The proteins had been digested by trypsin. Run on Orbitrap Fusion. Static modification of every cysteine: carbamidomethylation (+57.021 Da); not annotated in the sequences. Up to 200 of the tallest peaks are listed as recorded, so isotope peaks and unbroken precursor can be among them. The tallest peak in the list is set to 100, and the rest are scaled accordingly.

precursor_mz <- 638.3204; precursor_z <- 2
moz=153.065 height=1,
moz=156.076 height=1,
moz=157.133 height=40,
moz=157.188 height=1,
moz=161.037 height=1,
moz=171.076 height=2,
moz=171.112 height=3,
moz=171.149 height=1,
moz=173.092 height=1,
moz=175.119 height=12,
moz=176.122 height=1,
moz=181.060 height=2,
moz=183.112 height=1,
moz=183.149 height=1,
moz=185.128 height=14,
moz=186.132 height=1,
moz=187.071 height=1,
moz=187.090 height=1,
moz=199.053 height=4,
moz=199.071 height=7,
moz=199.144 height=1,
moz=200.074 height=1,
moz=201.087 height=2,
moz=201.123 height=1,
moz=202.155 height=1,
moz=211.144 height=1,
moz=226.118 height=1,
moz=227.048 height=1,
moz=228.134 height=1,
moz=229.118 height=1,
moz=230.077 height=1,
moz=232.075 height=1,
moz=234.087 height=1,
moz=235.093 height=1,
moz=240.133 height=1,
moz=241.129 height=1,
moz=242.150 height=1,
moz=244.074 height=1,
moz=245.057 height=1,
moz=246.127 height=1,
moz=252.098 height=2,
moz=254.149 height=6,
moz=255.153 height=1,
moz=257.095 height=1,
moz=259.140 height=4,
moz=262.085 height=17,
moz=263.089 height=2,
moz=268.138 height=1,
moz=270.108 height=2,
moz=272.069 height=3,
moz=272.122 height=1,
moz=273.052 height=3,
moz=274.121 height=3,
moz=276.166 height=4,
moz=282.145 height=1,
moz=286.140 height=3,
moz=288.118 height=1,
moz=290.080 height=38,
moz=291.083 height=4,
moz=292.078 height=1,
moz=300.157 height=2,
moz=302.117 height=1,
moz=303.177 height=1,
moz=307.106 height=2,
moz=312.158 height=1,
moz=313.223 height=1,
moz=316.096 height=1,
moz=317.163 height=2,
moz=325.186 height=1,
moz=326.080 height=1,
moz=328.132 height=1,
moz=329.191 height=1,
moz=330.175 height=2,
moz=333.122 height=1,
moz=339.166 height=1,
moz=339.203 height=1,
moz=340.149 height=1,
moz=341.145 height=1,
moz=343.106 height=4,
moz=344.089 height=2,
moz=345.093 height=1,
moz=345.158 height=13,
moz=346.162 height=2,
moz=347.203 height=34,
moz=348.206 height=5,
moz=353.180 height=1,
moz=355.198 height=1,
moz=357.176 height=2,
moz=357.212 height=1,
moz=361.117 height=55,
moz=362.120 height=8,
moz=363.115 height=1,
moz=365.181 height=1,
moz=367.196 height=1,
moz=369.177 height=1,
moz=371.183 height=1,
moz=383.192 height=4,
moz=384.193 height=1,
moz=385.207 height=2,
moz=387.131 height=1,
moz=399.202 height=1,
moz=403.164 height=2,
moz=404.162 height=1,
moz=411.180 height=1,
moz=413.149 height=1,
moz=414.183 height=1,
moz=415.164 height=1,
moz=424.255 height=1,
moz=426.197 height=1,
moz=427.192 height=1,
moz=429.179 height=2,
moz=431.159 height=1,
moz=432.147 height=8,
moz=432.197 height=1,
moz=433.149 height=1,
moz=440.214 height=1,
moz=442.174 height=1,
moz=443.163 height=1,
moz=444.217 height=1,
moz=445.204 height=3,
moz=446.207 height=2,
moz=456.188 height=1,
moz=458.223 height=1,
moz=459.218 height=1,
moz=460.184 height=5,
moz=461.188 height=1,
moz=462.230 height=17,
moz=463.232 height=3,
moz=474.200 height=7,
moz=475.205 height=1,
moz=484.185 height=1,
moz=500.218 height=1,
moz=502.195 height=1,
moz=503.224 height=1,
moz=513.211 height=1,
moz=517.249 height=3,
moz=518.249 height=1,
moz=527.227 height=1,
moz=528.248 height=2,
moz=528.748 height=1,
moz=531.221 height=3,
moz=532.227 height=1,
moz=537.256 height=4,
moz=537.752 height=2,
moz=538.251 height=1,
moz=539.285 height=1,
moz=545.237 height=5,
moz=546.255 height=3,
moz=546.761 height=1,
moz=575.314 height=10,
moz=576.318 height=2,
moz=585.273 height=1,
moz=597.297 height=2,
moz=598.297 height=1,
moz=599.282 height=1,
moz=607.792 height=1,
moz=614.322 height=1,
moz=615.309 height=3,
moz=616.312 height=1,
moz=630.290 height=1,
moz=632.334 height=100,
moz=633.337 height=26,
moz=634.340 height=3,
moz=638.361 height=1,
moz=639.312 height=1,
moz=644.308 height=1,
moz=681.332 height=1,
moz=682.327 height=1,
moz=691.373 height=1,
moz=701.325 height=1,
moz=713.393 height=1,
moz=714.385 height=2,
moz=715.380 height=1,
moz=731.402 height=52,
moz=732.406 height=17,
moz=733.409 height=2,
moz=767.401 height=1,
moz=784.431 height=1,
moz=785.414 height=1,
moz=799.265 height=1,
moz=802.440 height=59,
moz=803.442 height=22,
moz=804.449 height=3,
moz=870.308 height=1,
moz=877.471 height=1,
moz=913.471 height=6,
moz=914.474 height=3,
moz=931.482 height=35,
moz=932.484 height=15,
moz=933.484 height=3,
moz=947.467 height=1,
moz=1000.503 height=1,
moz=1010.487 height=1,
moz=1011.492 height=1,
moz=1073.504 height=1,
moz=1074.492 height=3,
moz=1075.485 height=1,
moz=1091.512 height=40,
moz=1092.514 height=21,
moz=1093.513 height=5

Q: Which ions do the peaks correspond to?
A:
* 157.133 = a2
* 171.112 = AV internal
* 173.092 = AT internal
* 175.119 = y1
* 176.122 = y1 M+1
* 185.128 = b2
* 186.132 = b2 M+1
* 187.071 = DA internal
* 201.087 = EA internal
* 201.123 = ID-CO internal
* 228.134 = AVG internal
* 229.118 = ID internal
* 246.127 = IC-CO internal
* 259.140 = y2-NH3
* 262.085 = CE-CO internal
* 263.089 = CE-CO internal M+1
* 270.108 = DAT-H2O internal
* 272.069 = CE-H2O internal
* 274.121 = IC internal
* 276.166 = y2
* 282.145 = EAV-H2O internal
* 286.140 = GID internal
* 288.118 = DAT internal
* 290.080 = CE internal
* 291.083 = CE internal M+1
* 300.157 = EAV internal
* 317.163 = a3
* 329.191 = y3-H2O
* 330.175 = y3-NH3
* 343.106 = CEA-H2O internal
* 345.158 = b3
* 346.162 = b3 M+1
* 347.203 = y3
* 348.206 = y3 M+1
* 357.176 = EAVG internal
* 361.117 = CEA internal
* 362.120 = CEA internal M+1
* 385.207 = VGID internal
* 403.164 = ICE internal
* 444.217 = y4-H2O
* 445.204 = y4-NH3
* 446.207 = a4
* 456.188 = b4-H2O
* 460.184 = CEAV internal
* 461.188 = CEAV internal M+1
* 462.230 = y4
* 463.232 = y4 M+1
* 474.200 = b4
* 475.205 = b4 M+1
* 527.227 = b5-H2O
* 537.256 = y10-H2O++
* 545.237 = b5
* 546.255 = y10++
* 546.761 = y10++ M+1
* 575.314 = y5
* 576.318 = y5 M+1
* 614.322 = y6-H2O
* 615.309 = y6-NH3
* 616.312 = a6
* 632.334 = y6
* 633.337 = y6 M+1
* 634.340 = y6 M+2
* 644.308 = b6
* 701.325 = b7
* 713.393 = y7-H2O
* 731.402 = y7
* 732.406 = y7 M+1
* 733.409 = y7 M+2
* 784.431 = y8-H2O
* 785.414 = y8-NH3
* 802.440 = y8
* 803.442 = y8 M+1
* 804.449 = y8 M+2
* 913.471 = y9-H2O
* 914.474 = y9-H2O M+1
* 931.482 = y9
* 932.484 = y9 M+1
* 933.484 = y9 M+2
* 1073.504 = y10-H2O
* 1074.492 = y10-NH3
* 1075.485 = y10-NH3 M+1
* 1091.512 = y10
* 1092.514 = y10 M+1
* 1093.513 = y10 M+2

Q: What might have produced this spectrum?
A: AICEAVGIDATR, 0.99

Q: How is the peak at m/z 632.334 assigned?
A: The identity of the m/z 632.334 peak is y6: the last 6 residues (GIDATR), charge 1+.